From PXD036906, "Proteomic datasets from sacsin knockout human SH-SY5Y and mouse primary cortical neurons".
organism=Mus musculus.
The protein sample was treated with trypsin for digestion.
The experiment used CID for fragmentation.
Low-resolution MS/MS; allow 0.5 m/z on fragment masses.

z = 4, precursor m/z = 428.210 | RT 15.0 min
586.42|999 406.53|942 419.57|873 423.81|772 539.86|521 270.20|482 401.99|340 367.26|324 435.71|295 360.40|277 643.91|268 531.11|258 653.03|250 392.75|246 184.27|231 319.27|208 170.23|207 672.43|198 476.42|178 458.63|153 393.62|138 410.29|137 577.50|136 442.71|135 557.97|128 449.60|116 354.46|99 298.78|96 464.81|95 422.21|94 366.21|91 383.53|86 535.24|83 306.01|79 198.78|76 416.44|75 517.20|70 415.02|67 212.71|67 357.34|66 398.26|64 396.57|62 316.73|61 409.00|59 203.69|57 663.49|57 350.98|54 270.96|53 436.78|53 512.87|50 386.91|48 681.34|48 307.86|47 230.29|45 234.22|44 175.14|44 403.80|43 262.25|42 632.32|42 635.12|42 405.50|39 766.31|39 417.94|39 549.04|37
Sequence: [TMT6plex]-HGDGYRYPESGSR
Estimated confidence: 99%
Mods: a TMT 6/10/11-plex tag on the N-terminus
Cleavages seen: 11 of 12
Source protein: ATP-dependent RNA helicase DDX42 (Ddx42, Q810A7)
Residues: 835-847
Species: Mus musculus
Neutral mass: 1708.811 Da
Order not fixed by the main ion series: G2-D3
Explained peaks:
586.42|999[y10++] 406.53|942[y4] 419.57|873[unknown] 423.81|772[prec-H2O++++] 539.86|521[b7++] 270.20|482[b3++] 401.99|340[unknown] 367.26|324[b1] 435.71|295[b9+++] 360.40|277[b7+++] 643.91|268[y11++ or b9-H2O++] 531.11|258[unknown] 653.03|250[b9++] 392.75|246[b8+++] 184.27|231[b1++] 319.27|208[y3] 170.23|207[unknown] 672.43|198[y12++] 476.42|178[y8++] 458.63|153[b6++] 393.62|138[unknown] 410.29|137[unknown] 577.50|136[y10-H2O++] 442.71|135[unknown] 557.97|128[y9++] 449.60|116[unknown] 354.46|99[unknown] 298.78|96[b4++] 464.81|95[b10+++] 422.21|94[unknown] 366.21|91[unknown] 383.53|86[unknown] 535.24|83[y5] 306.01|79[unknown] 198.78|76[unknown] 416.44|75[unknown] 517.20|70[unknown] 415.02|67[unknown] 212.71|67[unknown] 357.34|66[unknown] 398.26|64[y7++] 396.57|62[unknown] 316.73|61[y6++] 409.00|59[unknown] 203.69|57[unknown] 663.49|57[unknown] 350.98|54[unknown] 270.96|53[unknown] 436.78|53[unknown] 512.87|50[unknown] 386.91|48[unknown] 681.34|48[unknown] 307.86|47[unknown] 230.29|45[unknown] 234.22|44[unknown] 175.14|44[y1] 403.80|43[unknown] 262.25|42[y2] 632.32|42[y6] 635.12|42[unknown] 405.50|39[unknown] 766.31|39[unknown] 417.94|39[unknown] 549.04|37[unknown]